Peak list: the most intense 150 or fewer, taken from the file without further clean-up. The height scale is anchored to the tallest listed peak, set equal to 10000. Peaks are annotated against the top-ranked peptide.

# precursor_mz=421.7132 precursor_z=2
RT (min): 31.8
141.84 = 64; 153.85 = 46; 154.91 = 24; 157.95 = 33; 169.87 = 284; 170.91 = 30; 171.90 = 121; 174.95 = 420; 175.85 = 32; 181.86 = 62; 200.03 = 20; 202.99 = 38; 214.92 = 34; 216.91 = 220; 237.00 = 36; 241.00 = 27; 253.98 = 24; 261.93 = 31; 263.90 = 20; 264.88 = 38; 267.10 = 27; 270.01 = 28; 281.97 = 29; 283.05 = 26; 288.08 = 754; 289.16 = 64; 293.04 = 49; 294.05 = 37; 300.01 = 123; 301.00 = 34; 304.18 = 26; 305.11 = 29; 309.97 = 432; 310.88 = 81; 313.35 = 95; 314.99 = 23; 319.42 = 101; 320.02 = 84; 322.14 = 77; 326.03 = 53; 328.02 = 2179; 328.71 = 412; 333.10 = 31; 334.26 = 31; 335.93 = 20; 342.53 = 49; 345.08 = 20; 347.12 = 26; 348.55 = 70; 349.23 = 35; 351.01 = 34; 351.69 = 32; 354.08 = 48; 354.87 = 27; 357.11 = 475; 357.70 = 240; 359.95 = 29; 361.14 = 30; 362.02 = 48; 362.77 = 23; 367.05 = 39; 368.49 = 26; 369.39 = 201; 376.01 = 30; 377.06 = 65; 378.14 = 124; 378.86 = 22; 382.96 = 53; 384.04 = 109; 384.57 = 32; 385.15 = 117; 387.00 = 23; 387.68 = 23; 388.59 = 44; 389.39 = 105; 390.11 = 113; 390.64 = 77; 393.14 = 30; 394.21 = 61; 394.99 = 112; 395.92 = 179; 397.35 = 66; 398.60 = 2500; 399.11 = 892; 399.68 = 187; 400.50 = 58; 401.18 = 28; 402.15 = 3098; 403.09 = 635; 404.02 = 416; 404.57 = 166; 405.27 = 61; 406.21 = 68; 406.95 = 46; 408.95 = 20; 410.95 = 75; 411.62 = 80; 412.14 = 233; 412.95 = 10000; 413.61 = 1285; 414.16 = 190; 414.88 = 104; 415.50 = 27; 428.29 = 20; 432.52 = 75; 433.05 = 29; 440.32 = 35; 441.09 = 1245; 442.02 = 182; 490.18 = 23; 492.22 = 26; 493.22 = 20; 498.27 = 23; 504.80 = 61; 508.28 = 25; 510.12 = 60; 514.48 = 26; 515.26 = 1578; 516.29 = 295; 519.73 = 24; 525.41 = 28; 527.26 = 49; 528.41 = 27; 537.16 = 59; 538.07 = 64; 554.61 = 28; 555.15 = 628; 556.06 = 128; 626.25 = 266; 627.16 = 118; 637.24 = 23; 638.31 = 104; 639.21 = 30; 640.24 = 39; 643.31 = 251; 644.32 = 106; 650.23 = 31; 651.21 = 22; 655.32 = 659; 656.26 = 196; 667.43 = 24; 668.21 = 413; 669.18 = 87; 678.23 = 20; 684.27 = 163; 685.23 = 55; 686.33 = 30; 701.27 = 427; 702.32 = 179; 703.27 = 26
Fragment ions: {"174.95": "y1 +R", "288.08": "y2 +I", "402.15": "y3 +N", "441.09": "b5", "555.15": "b6 +N", "668.21": "b7 +I", "412.95": "parent-H2O 2+", "413.61": "parent-NH3 2+", "403.09": "y3 M+1", "442.02": "b5 M+1", "556.06": "b6 M+1", "669.18": "b7 M+1"}
Leading candidate: NDGPGNIR
Estimated confidence: 40%
Precursor neutral mass: 841.412 Da

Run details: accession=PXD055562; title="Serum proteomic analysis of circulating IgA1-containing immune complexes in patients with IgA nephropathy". Species sampled: Homo sapiens. The study asks which serum proteins travel with IgA1 in circulating immune complexes in IgA nephropathy. Serum IgA1 from patients and healthy controls was purified and separated by size exclusion chromatography into three molecular forms: immune complexes, polymeric IgA1 and monomeric IgA1. Each form was proteolytically digested and its proteome profiled by LC-MS. The digesting enzyme was trypsin. Instrument of acquisition: LTQ Orbitrap Velos. Expect fragment mass errors of up to 0.5 m/z.